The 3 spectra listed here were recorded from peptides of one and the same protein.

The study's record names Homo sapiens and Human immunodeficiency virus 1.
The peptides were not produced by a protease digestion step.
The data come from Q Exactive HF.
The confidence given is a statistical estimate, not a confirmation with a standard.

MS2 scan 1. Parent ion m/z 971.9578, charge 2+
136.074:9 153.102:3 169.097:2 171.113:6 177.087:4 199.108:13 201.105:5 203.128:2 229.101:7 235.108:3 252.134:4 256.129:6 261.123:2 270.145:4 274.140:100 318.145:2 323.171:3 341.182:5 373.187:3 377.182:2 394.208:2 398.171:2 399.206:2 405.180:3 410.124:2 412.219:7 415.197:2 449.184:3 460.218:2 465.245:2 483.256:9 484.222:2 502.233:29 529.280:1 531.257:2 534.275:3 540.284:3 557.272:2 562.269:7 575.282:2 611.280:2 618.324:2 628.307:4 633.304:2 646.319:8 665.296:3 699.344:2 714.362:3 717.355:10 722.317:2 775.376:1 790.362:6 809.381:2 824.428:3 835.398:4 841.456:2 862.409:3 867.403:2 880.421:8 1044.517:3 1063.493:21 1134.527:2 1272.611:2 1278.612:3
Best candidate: YAYPATAAAPMIGYPMPTG - 99%
Annotated peaks: 136.074 [Imm-Y]; 169.097 [int. PA]; 171.113 [int. IG]; 177.087 [y2]; 199.108 [int. PT]; 201.105 [int. PM-CO]; 229.101 [int. PM]; 235.108 [b2]; 252.134 [int. PAT-H2O]; 256.129 [y3-H2O]; 261.123 [int. YP]; 270.145 [int. PAT]; 274.140 [y3]; 318.145 [int. GYP]; 341.182 [int. PATA]; 398.171 [b3]; 399.206 [int. PMIG]; 405.180 [y4]; 412.219 [int. PATAA]; 449.184 [int. GYPM]; 483.256 [int. PATAAA]; 484.222 [y5-H2O]; 502.233 [y5]; 562.269 [int. PMIGY]; 665.296 [y6]; 722.317 [y7]; 809.381 [b8]; 835.398 [y8]; 862.409 [b9-H2O]; 880.421 [b9]; 1063.493 [y10]; 1134.527 [y11]; 1278.612 [b13]

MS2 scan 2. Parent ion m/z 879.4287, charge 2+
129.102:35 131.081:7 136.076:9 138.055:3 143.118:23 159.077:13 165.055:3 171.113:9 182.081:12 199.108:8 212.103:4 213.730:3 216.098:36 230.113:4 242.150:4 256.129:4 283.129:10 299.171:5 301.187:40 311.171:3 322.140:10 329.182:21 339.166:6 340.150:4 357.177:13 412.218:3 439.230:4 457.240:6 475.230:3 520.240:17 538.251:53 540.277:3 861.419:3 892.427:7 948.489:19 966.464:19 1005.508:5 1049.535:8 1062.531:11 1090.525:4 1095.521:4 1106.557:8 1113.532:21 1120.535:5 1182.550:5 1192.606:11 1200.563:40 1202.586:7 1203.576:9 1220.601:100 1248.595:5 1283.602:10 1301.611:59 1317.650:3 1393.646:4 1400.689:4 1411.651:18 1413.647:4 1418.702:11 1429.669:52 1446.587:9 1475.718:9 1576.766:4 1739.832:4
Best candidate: SAGIQTSFRTGNPTGTY - 99%
Annotated peaks: 131.081 [a2]; 136.076 [Imm-Y]; 143.118 [int. GI-CO]; 159.077 [b2]; 171.113 [int. GI]; 182.081 [y1]; 199.108 [int. PT]; 212.103 [int. NP]; 216.098 [b3]; 230.113 [int. QT]; 242.150 [int. IQ]; 256.129 [int. PTG]; 283.129 [y2]; 299.171 [int. GIQ]; 301.187 [a4]; 311.171 [b4-H2O]; 322.140 [y3-H2O]; 329.182 [b4]; 340.150 [y3]; 357.177 [int. PTGT]; 439.230 [b5-H2O]; 457.240 [b5]; 520.240 [y5-H2O]; 538.251 [y5]; 540.277 [b6-H2O]; 948.489 [b9]; 966.464 [y9]; 1049.535 [b10]; 1095.521 [y10-H2O]; 1106.557 [b11]; 1113.532 [y10]; 1182.550 [y11-H2O]; 1192.606 [a12]; 1200.563 [y11]; 1202.586 [b12-H2O]; 1203.576 [b12-NH3]; 1220.601 [b12]; 1283.602 [y12-H2O]; 1301.611 [y12]; 1317.650 [b13]; 1400.689 [b14-H2O]; 1411.651 [y13-H2O]; 1418.702 [b14]; 1429.669 [y13]; 1475.718 [b15]; 1576.766 [b16]

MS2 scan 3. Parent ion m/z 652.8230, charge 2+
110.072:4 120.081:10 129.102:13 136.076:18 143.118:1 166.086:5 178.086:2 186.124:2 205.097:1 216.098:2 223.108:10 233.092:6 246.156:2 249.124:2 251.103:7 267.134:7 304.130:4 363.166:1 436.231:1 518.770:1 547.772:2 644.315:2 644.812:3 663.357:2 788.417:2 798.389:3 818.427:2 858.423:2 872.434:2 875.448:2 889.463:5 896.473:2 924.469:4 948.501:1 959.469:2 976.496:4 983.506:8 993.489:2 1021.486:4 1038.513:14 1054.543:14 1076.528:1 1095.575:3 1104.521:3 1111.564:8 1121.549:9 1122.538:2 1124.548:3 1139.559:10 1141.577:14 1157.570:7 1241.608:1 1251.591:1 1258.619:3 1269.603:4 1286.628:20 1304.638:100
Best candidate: YSAGKRGGFNTF - 99%
Annotated peaks: 120.081 [Imm-F]; 136.076 [Imm-Y]; 166.086 [y1]; 186.124 [int. GK]; 205.097 [int. GF]; 216.098 [int. NT]; 223.108 [a2]; 233.092 [b2-H2O]; 249.124 [y2-H2O]; 251.103 [b2]; 267.134 [y2]; 304.130 [b3-H2O]; 363.166 [y3-H2O]; 518.770 [y10-H2O++]; 644.315 [parent-NH3++]; 663.357 [b6]; 798.389 [y7]; 896.473 [a9]; 924.469 [b9]; 983.506 [y9]; 1021.486 [b10-NH3]; 1038.513 [b10]; 1054.543 [y10]; 1111.564 [a11]; 1121.549 [b11-H2O]; 1122.538 [b11-NH3]; 1124.548 [y11-NH3]; 1139.559 [b11]; 1141.577 [y11]; 1304.638 [parent]

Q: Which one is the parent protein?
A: Probable ATP-dependent RNA helicase DDX5 (DDX5, P17844, Homo sapiens).

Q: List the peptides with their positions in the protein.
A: YSAGKRGGFNTF (497-508), SAGIQTSFRTGNPTGTY (551-567), YAYPATAAAPMIGYPMPTG (593-611).

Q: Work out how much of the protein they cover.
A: 48/614 residues (8%).